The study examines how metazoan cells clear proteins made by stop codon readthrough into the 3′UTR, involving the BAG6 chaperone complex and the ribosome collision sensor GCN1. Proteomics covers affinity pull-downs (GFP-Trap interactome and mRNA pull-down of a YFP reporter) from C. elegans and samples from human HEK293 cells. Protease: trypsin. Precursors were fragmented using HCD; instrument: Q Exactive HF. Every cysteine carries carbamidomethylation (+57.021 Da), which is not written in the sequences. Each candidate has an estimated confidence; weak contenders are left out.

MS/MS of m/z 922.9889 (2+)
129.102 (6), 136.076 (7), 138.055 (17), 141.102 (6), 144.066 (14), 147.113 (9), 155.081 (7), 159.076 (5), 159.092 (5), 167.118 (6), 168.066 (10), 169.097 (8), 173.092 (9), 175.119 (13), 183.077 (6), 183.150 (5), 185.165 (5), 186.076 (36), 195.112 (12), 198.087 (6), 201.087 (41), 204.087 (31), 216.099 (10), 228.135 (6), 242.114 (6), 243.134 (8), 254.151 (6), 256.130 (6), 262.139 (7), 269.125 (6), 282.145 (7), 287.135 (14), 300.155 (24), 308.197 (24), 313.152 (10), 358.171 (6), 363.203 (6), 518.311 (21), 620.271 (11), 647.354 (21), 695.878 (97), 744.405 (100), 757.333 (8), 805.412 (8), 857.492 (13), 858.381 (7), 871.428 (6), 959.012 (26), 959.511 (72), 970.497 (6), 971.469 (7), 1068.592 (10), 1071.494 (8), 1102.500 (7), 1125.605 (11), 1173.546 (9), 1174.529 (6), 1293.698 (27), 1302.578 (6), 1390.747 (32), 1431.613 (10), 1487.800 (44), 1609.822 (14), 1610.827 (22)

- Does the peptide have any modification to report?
  No, there is none to report.

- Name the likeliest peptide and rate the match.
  {"ASGAAPPPAGPNPLEPVFR": "99%"}

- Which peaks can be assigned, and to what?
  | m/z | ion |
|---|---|
| 141.102 | int(AP-CO) |
| 155.081 | int(GP) |
| 159.076 | b2 |
| 167.118 | int(PP-CO) |
| 169.097 | int(AP) |
| 175.119 | y1 |
| 195.112 | int(PP) |
| 198.087 | b3-H2O |
| 216.099 | b3 |
| 243.134 | int(LE) |
| 269.125 | b4-H2O |
| 287.135 | b4 |
| 358.171 | b5 |
| 363.203 | int(APPP) |
| 518.311 | y4 |
| 647.354 | y5 |
| 695.878 | y13 2+ |
| 744.405 | y14 2+ |
| 857.492 | y7 |
| 971.469 | b12-NH3 |
| 1068.592 | y9 |
| 1125.605 | y10 |
| 1293.698 | y12 |
| 1390.747 | y13 |
| 1487.800 | y14 |

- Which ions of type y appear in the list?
  y1, y4, y5, y7, y9, y10, y12, y13 and y14.

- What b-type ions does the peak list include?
  b2, b3, b4 and b5.

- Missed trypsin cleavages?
  Missed sites: 0.